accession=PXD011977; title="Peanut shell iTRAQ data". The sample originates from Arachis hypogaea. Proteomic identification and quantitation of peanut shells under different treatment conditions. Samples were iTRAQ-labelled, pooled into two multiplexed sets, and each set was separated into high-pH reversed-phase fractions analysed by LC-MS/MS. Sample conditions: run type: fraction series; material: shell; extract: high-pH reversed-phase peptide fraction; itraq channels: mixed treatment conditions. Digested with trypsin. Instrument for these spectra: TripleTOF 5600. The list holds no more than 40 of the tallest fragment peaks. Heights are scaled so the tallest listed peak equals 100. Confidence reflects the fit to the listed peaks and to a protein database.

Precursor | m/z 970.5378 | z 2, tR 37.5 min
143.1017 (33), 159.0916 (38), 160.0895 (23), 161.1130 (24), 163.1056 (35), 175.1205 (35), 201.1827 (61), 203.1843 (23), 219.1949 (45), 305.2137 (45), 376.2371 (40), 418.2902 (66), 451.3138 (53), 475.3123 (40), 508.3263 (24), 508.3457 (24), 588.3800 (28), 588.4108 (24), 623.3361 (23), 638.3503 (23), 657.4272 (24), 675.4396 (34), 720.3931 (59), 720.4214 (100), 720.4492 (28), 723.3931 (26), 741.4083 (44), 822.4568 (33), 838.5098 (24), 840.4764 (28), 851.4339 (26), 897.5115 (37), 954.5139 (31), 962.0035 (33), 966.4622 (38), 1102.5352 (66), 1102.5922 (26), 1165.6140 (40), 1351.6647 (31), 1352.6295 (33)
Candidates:
- (itraq8)-LGISYPELTEMQVR, good
Elemental formula: C79[13C]7H142N21[15N]O26S
Calculated monoisotopic mass: 1939.0392 Da
Precursor mass error: +11.3 ppm
Matched intensity: 29%
Bond coverage: 6 of 13
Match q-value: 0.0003
Residues the ladder does not order: P6-V13
Interpreted peaks:
1102.5352,y9
418.2902,b1
305.2137,intact tag
475.3123,b2
175.1205,y1
675.4396,b4
1352.6295,y11
962.0035,prec-NH3++
838.5098,b5
588.4108,b3
657.4272,b4-H2O